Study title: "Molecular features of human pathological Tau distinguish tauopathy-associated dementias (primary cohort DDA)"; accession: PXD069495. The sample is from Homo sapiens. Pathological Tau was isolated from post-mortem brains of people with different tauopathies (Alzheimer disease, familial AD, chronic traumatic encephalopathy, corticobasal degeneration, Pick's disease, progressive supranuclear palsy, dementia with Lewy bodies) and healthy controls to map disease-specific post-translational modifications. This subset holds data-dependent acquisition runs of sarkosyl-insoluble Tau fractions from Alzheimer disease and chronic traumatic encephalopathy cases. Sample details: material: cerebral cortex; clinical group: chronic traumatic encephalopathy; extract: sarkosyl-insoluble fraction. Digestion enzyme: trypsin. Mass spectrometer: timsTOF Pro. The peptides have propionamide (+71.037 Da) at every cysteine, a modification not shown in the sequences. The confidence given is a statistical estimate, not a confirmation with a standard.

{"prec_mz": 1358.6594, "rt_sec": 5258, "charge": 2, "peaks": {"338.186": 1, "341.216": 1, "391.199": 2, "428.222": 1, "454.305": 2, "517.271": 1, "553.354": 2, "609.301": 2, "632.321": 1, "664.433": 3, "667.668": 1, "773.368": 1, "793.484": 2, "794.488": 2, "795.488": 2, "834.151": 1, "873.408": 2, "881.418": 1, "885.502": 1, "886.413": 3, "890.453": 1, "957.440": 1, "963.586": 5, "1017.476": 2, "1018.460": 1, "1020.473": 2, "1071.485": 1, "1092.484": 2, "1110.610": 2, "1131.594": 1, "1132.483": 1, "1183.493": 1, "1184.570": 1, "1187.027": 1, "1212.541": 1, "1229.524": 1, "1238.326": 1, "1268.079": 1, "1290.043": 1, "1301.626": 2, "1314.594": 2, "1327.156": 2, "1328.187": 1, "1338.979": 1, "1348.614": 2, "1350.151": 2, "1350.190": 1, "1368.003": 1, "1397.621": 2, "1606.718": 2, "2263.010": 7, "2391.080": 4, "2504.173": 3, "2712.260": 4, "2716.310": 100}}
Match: VILQPIEGIM[Oxidation]GSDYINANYVDGYR - confident
Mods: oxidation on M10 | Calculated monoisotopic mass: 2715.3214 Da | Error: -6.3 ppm | Intensity explained: 22% | Bonds covered: 13 of 23 | Source protein: Receptor-type tyrosine-protein phosphatase S (PTPRS, Q13332) | Protein positions: 1433-1456
Annotation: 338.186 = y2, 609.301 = y5, 886.413 = y7, 957.440 = y8, 1071.485 = y9, 1184.570 = y10, 1606.718 = y14, 2263.010 = y20, 2391.080 = y21, 2504.173 = y22, 454.305 = b4, 664.433 = b6, 793.484 = b7, 963.586 = b9, 1110.610 = b10, 1187.027 = y21-H2O++, 1350.151 = parent-NH3++, 391.199 = YIN internal